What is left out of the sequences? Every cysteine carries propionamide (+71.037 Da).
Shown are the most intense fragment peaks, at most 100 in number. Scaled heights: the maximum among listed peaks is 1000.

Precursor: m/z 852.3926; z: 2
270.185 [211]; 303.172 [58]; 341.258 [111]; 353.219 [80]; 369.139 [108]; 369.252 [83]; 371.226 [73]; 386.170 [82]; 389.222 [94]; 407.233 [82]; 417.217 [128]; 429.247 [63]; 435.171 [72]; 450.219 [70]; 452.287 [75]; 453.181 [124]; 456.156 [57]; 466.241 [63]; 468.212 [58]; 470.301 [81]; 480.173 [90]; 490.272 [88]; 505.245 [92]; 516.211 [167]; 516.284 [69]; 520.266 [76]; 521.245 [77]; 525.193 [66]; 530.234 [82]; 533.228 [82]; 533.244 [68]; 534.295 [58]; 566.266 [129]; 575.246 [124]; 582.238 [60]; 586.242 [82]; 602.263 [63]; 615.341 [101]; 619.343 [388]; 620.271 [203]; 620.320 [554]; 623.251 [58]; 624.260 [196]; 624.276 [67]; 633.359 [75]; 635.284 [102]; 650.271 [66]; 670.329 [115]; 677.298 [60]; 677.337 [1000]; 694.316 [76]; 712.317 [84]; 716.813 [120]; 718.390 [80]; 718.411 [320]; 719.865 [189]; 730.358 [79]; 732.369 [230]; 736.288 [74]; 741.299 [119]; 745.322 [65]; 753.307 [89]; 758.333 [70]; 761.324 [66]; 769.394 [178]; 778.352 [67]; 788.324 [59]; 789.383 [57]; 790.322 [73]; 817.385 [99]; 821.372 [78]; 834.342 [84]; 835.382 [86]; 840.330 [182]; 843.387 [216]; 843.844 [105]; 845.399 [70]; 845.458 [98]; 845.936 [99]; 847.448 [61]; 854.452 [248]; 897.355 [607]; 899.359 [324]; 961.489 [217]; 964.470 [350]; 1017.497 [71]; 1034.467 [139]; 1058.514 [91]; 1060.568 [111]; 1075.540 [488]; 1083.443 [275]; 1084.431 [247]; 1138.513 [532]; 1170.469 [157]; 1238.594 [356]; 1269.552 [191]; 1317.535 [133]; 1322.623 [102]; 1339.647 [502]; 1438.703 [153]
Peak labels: 303.172 is y2; 417.217 is b4-H2O; 453.181 is internal GTYM; 466.241 is y3; 566.266 is b5; 582.238 is internal YMCI; 620.320 is y5; 635.284 is y10 2+; 677.337 is y6; 716.813 is y11 2+; 758.333 is y12-H2O 2+; 835.382 is b7-H2O; 843.387 is parent-H2O 2+; 964.470 is y8; 1138.513 is y9; 1269.552 is y10
Peptide candidates:
1) IGTYMCICGPGYQR	0.99
Mass error: +4.5 ppm
Backbone bonds with an ion: 8 of 13
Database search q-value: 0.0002
Taxon: Homo sapiens
Neutral mass: 1702.771 Da
Specificity: one end was not made by the enzyme
Residues whose order the peaks leave open: I1-T3, I7-C8, P10-G11, Q13-R14

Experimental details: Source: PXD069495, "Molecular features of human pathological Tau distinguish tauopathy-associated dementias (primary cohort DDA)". In terms of species, the sample is from Homo sapiens. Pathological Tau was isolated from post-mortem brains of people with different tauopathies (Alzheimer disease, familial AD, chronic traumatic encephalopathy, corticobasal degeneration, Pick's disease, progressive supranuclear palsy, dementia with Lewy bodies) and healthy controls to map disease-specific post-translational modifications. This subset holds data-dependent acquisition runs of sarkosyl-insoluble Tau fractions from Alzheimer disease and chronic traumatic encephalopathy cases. Conditions of this sample: material: cerebral cortex; clinical group: Alzheimer disease; extract: sarkosyl-insoluble fraction. Digested with trypsin. These spectra were measured on timsTOF Pro.